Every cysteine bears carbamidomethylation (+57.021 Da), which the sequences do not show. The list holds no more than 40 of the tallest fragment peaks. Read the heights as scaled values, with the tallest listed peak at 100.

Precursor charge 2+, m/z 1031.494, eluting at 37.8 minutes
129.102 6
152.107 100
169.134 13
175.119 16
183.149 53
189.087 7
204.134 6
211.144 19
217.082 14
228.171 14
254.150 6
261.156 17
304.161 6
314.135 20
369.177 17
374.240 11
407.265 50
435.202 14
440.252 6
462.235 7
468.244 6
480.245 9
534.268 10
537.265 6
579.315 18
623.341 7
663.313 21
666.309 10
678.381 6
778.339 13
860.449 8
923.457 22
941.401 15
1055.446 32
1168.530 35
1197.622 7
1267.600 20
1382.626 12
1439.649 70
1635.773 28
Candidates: {"SEPIK(cr)GDVLNYDEVMER": "very strong, 99%"}
Modified residues: crotonylation on K5; Formula: C89H140N22O32S; Monoisotopic mass: 2060.9725 Da; Bond coverage: 15 of 16; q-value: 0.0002; Source protein: Formate acetyltransferase 1 (pflB, P09373); Neutral mass: 2060.973 Da; Order not fixed by the main ion series: S1-E2
Fragment ions:
175.12  y_1
183.15  int(PI-28)
189.09  a_2
211.14  int(PI)
217.08  b_2
254.15  int(K(cr)G)
304.16  y_2
314.14  b_3
369.18  int(K(cr)GD)
407.27  int(PIK(cr))
435.20  y_3
468.24  int(K(cr)GDV)
534.27  y_4
579.32  int(PIK(cr)GD)
623.34  b_5
663.31  y_5
678.38  int(PIK(cr)GDV)
778.34  y_6
923.46  y_15^2
941.40  y_7
1055.45  y_8
1168.53  y_9
1267.60  y_10
1382.63  y_11
1439.65  y_12
1635.77  y_13

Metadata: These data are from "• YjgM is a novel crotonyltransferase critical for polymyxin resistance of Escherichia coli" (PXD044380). Species: Escherichia coli. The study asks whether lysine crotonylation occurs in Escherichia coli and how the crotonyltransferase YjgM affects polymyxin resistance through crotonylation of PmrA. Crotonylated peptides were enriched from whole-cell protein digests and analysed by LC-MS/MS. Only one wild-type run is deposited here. The sample: material: whole-cell protein; genotype: wild type; extract: crotonyl-lysine peptide enrichment. Protease used: trypsin. These are HCD spectra acquired on Q Exactive.